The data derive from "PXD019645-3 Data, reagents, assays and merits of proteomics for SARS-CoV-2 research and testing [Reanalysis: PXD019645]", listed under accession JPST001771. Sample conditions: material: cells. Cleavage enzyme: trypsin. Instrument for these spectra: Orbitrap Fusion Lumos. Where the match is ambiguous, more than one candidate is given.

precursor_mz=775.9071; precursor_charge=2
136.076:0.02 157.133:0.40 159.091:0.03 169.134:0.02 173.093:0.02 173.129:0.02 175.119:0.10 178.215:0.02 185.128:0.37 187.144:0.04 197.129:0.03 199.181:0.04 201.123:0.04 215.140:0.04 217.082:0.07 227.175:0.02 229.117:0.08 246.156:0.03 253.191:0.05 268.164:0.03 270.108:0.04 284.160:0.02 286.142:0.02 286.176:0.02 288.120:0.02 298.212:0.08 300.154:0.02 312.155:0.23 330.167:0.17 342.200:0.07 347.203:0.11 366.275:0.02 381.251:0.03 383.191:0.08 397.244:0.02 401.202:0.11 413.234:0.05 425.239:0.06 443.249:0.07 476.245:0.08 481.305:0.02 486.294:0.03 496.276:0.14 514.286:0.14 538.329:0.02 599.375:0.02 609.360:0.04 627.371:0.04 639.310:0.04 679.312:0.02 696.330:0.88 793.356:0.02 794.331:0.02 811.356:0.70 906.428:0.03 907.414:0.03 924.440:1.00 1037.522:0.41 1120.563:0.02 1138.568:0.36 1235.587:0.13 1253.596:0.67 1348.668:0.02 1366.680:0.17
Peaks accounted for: 136.08 = imm. Y, 157.13 = a2+, 173.09 = internal TA, 175.12 = y1+, 185.13 = b2+, 187.14 = internal TL-CO, 197.13 = internal TL-H2O, 199.18 = internal LI-CO, 201.12 = internal ID-CO, 215.14 = internal TL, 217.08 = internal DT, 227.18 = internal LI, 229.12 = internal ID, 246.16 = y2+, 286.14 = internal LDG, 298.21 = b3+, 312.16 = internal IDT-H2O, 330.17 = internal IDT, 342.20 = internal LID, 347.20 = y3+, 413.23 = b4+, 443.25 = internal LIDT, 476.25 = y4+, 486.29 = a5+, 496.28 = b5-H2O+, 514.29 = b5+, 599.38 = a6+, 609.36 = b6-H2O+, 627.37 = b6+, 639.31 = y5+, 696.33 = y6+, 794.33 = y7-NH3+, 811.36 = y7+, 906.43 = y8-H2O+, 907.41 = y8-NH3+, 924.44 = y8+, 1037.52 = y9+, 1120.56 = y10-H2O+, 1138.57 = y10+, 1235.59 = y11-H2O+, 1253.60 = y11+, 1348.67 = y12-H2O+, 1366.68 = y12+
Interpretation: ALIDTLLDGYETAR
Confidence in the match: 99%
Formula: C68H111N17O24 | Bonds covered: 12 of 13 | Measured neutral mass: 1549.800 Da | Order taken from the database: A1-L2